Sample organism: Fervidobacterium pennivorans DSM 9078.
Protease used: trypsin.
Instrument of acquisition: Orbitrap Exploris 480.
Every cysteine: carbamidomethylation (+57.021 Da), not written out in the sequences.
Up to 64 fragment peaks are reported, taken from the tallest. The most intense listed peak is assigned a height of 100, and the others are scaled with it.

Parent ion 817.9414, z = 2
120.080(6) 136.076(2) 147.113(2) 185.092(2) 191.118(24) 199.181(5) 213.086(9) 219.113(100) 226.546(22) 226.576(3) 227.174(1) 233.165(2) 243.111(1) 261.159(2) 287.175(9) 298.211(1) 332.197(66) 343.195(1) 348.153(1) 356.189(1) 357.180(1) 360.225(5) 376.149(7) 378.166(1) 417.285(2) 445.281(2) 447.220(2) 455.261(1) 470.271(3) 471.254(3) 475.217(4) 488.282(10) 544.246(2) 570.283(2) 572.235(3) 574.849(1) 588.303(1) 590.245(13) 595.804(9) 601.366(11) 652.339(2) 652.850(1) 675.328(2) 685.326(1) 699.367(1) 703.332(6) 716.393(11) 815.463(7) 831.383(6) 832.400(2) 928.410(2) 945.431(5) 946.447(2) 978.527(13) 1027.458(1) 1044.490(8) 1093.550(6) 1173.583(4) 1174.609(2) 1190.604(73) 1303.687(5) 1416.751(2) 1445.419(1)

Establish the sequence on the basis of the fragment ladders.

A precursor at m/z 817.9414 with charge 2+ means a neutral mass of 1633.868 Da.

Start at 19.018 (water plus a proton) and follow the y series from the C-terminus:
y1 147.113: +128.095 = K
y3 360.225: +213.112 = a gap consistent with G + R, or N + V
y4 488.282: +128.057 = Q
y5 601.366: +113.084 = L/I
y6 716.393: +115.027 = D
y7 815.463: +99.070 = V
y8 978.527: +163.064 = Y
y9 1093.550: +115.023 = D
y10 1190.604: +97.054 = P
y11 1303.687: +113.083 = L/I
Last y ion to whole peptide (MH+): 331.19 = a stretch of undetermined residues

b series from the N-terminal end, starting value H+ (1.007):
b2 219.113: +218.106 = a gap consistent with A + F
b3 332.197: +113.084 = L/I
b4 445.281: +113.084 = L/I

Reading, N- to C-terminus: {218.106}LLPDYVDLQ{213.112}K (unresolved stretches are given as masses). L stands for leucine or isoleucine, which have the same mass.

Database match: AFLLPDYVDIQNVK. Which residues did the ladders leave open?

The gap of 218.106 is AF, calculated 218.106.
The gap of 213.112 is NV, calculated 213.111.
The whole peptide comes to 1633.872 Da, against 1633.868 measured.

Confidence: confident, 99%
Fragment ions: imm F = 120.080, imm Y = 136.076, y1 = 147.113, PD-CO internal = 185.092, a2 = 191.118, LL-CO internal = 199.181, PD internal = 213.086, b2 = 219.113, LL internal = 227.174, FL-CO internal = 233.165, FL internal = 261.159, b3 = 332.197, y3-NH3 = 343.195, y3 = 360.225, PDY internal = 376.149, DYV internal = 378.166, a4 = 417.285, b4 = 445.281, IQNV internal = 455.261, y4-H2O = 470.271, y4-NH3 = 471.254, PDYV internal = 475.217, y4 = 488.282, PDYVD internal = 590.245, y10(2+) = 595.804, y5 = 601.366, y6-NH3 = 699.367, PDYVDI internal = 703.332, y6 = 716.393, y7 = 815.463, y8 = 978.527, y9 = 1093.550, y10-NH3 = 1173.583, y10 = 1190.604, y11 = 1303.687